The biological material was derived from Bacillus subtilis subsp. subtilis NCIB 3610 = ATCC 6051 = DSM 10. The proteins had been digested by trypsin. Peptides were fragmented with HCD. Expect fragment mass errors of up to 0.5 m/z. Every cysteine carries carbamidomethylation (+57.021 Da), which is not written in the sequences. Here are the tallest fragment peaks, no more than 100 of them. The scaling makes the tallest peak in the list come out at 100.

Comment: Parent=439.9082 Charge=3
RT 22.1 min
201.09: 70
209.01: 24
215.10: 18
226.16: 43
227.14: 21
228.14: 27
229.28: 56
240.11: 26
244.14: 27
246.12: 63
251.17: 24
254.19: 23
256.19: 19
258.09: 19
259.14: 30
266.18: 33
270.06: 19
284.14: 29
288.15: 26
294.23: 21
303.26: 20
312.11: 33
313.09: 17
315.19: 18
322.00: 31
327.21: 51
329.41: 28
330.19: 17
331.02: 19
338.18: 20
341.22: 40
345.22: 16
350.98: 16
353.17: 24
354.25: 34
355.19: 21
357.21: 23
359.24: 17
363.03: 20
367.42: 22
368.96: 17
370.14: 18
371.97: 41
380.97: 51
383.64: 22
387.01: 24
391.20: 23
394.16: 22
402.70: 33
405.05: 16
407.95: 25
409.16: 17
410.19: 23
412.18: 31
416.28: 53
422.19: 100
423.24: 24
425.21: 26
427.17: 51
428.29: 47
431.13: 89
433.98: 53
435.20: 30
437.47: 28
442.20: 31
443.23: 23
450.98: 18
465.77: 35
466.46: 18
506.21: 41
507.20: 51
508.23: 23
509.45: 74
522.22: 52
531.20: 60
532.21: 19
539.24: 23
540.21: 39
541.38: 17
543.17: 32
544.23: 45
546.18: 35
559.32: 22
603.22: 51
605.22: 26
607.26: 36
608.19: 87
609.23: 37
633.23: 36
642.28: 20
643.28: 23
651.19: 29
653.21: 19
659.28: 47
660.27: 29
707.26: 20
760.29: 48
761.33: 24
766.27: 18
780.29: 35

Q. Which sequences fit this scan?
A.
#1 QATSGLTQDIRK [0.99]

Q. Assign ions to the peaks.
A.
  380.97 y6^2
  394.16 b8^2
  416.28 y3
  433.98 precursor-H2O^3
  437.47 y7^2
  465.77 y8^2
  509.45 y9^2
  531.20 y4
  532.21 y4 M+1
  659.28 y5 or b7
  760.29 y6
  761.33 y6 M+1